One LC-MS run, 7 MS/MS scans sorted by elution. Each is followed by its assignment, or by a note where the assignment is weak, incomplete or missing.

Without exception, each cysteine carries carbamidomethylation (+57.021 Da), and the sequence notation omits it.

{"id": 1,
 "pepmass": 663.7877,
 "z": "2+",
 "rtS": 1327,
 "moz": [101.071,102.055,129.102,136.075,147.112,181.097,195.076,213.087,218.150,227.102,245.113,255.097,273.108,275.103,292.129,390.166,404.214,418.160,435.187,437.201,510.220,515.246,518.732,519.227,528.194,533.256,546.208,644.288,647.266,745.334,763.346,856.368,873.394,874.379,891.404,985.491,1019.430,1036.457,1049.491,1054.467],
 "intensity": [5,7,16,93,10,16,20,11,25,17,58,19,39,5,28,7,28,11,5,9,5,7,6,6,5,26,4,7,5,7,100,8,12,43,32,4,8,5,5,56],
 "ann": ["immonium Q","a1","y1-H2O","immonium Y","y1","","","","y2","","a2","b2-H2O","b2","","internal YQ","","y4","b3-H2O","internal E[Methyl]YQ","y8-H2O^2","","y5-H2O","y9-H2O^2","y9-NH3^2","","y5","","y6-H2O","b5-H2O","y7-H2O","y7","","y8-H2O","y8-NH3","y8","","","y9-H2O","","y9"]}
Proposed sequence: EE[Methyl]YQTEEGEAK
Probability: 0.45
Alternatives: E[Methyl]EYQTEEGEAK [0.45]
Same sequence; the site is what is uncertain.
Source protein: succinate dehydrogenase (sdhA, A0A0S3UKA6)
Species: Prevotella intermedia

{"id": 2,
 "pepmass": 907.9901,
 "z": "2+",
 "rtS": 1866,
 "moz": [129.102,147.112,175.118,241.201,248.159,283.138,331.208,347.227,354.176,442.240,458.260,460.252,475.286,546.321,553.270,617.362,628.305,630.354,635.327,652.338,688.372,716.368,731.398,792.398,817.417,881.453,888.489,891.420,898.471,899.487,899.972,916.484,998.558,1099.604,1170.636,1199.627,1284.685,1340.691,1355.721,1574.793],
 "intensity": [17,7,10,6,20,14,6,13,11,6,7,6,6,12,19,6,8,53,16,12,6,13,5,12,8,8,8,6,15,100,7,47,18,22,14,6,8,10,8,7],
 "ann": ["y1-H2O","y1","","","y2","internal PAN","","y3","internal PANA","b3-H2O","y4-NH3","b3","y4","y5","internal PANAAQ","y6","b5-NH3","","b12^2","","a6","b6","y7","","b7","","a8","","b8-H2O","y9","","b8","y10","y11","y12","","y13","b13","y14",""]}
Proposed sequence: KLW[Dioxidation]ANATVPANAAQVTK
Probability: 0.90
Modified residues: dioxidation on W3
Calculated mass: 1813.9686 Da
Precursor mass error: -1.7 ppm
Backbone bonds with an ion: 13 of 16
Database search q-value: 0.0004

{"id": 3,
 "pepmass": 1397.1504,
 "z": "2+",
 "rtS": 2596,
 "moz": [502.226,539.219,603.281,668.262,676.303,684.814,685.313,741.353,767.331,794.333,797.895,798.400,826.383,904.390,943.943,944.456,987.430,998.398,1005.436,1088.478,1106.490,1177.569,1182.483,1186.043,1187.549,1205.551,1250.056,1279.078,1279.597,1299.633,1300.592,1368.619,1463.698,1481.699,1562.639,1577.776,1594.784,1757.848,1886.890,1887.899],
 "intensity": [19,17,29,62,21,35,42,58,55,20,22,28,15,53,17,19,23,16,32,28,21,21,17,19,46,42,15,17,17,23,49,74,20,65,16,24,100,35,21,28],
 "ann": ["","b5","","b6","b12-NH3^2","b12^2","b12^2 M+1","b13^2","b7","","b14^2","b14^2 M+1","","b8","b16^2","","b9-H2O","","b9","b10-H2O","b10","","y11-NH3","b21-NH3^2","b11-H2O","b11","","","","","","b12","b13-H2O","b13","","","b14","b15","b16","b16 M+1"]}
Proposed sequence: NTADHEVHTTVYLIYETTNNAGQTT
Probability: 0.99
Modified residues: none
Calculated mass: 2792.2889 Da
Precursor mass error: -1.0 ppm
Backbone bonds with an ion: 12 of 24
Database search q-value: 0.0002

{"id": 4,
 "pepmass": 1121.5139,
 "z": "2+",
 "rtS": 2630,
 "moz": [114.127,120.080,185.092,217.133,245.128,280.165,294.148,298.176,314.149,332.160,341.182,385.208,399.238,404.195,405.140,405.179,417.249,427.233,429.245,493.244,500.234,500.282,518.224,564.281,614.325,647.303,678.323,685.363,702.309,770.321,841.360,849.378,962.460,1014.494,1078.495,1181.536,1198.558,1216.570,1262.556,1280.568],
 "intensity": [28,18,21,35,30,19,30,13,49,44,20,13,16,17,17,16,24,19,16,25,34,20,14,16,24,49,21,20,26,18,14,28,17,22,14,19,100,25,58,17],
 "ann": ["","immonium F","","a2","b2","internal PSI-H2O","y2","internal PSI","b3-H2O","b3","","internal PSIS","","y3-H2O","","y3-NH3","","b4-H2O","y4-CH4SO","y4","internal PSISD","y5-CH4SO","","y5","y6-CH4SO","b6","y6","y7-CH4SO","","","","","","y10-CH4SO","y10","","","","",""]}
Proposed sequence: FPSISDW[Dioxidation]IWSNQANAAQM[Oxidation]K
Probability: 0.20
Alternatives: FPSISDWIW[Dioxidation]SNQANAAQM[Oxidation]K [0.20]
Same sequence; the site is what is uncertain.

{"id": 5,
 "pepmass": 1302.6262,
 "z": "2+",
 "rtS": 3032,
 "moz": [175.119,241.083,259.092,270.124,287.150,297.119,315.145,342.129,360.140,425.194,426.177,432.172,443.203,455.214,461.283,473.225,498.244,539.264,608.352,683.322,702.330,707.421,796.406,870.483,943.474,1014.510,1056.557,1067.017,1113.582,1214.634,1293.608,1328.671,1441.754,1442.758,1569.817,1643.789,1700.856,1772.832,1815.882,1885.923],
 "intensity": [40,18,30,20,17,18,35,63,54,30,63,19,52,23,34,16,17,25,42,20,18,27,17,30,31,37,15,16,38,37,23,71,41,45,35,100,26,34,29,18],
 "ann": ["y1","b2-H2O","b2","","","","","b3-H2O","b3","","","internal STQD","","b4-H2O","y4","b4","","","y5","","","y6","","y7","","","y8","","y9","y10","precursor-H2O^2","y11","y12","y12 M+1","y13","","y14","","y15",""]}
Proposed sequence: [Acetyl]-SETISTQDMQLNTGWYVFGTKR
Probability: 0.90
Modified residues: acetylation on the N-terminus
Calculated mass: 2603.2326 Da
Precursor mass error: +2.0 ppm
Backbone bonds with an ion: 16 of 21
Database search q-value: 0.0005

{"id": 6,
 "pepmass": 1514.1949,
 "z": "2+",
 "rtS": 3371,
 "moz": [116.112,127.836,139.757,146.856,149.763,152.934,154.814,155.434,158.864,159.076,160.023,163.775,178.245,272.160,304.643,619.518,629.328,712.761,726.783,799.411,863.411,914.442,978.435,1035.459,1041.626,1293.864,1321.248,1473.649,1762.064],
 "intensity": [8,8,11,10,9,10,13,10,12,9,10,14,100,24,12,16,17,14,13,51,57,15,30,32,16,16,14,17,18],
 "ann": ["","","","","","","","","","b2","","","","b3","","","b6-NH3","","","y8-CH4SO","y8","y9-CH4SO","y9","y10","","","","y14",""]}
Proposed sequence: TGIINFTSFASNETAFGYAGN[Deamidated]GPMNM[Oxidation]IGK
Probability: 0.30
Alternatives: TGIINFTSFASNETAFGYAGN[Deamidated]GPM[Oxidation]NMIGK [0.25]
Same sequence; the site is what is uncertain.

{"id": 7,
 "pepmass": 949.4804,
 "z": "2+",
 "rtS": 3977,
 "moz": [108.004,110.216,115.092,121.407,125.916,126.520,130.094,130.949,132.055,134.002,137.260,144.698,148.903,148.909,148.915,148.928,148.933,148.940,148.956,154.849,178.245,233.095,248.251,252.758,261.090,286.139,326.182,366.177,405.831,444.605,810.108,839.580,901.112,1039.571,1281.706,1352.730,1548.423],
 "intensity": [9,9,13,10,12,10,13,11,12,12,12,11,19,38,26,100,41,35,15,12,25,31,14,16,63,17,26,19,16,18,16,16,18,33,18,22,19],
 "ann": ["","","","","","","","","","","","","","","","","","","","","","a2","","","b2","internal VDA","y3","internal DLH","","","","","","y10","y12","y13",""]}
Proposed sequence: MEVDAAELASLLTDLHVA
Probability: 0.85
Modified residues: none
Calculated mass: 1896.9503 Da
Precursor mass error: -2.1 ppm
Backbone bonds with an ion: 5 of 17
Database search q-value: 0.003
Source protein: SusE outer membrane protein domain-containing protein (CTI16_01185, A0AAJ3RIB7)
Species: Prevotella intermedia

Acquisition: This one is from Prevotella intermedia ATCC 25611 = DSM 20706. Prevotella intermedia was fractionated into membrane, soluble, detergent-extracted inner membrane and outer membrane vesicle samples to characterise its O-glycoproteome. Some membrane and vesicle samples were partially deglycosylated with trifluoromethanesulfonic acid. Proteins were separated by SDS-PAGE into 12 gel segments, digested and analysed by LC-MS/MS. Experimental condition: strain: ATCC 25611. The peptides come from proteins digested with trypsin. The instrument used was Orbitrap Fusion Lumos.